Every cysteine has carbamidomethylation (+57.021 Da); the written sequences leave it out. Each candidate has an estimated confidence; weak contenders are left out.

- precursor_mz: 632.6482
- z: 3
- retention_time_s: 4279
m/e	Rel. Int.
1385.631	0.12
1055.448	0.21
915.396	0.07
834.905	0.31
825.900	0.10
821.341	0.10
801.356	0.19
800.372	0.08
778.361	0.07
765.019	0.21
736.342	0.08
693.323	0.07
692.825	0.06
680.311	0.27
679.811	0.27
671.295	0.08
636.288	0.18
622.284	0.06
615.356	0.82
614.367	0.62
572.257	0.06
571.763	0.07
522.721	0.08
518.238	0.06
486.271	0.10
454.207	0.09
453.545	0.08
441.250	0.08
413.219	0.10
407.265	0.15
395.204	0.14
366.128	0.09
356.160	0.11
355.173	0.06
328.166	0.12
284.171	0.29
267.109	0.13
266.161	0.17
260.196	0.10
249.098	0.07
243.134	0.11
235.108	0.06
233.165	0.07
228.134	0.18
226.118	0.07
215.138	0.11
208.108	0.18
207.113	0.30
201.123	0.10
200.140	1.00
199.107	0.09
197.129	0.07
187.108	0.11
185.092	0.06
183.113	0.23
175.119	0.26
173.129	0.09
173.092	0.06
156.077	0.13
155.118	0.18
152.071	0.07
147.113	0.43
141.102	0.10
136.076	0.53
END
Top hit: NILDRYHDDELVEHK, probability 99%
Modifications: none; Calculated mass: 1894.9173 Da; Precursor mass error: +2.9 ppm; Explained intensity: 38%; Backbone bonds with an ion: 8 of 14; Protein match: Rootletin-like coiled-coil domain-containing protein (lfi-1, A0A5E4LWV7); Position in protein: 1142-1156; Protein's organism: Caenorhabditis elegans; Neutral mass: 1894.923 Da; Order not fixed by the main ion series: N1-I2, D4-D9
Fragment assignments: 136.076 = immonium Y, 147.113 = y1, 200.140 = a2, 207.113 = y3^2, 228.134 = b2, 266.161 = y2-H2O, 284.171 = y2, 395.204 = y3-H2O, 413.219 = y3, 571.763 = b9^2, 572.257 = int. DRYH, 636.288 = b10^2, 692.825 = b11^2, 693.323 = b11^2 M+1, 778.361 = y12^2, 825.900 = y13-H2O^2, 834.905 = y13^2

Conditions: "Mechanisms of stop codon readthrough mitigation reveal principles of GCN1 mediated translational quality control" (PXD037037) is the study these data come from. Species in the dataset: Caenorhabditis elegans and Homo sapiens. Enzyme used for proteolysis: trypsin. The measurements used Q Exactive HF as the mass spectrometer and HCD for fragmentation.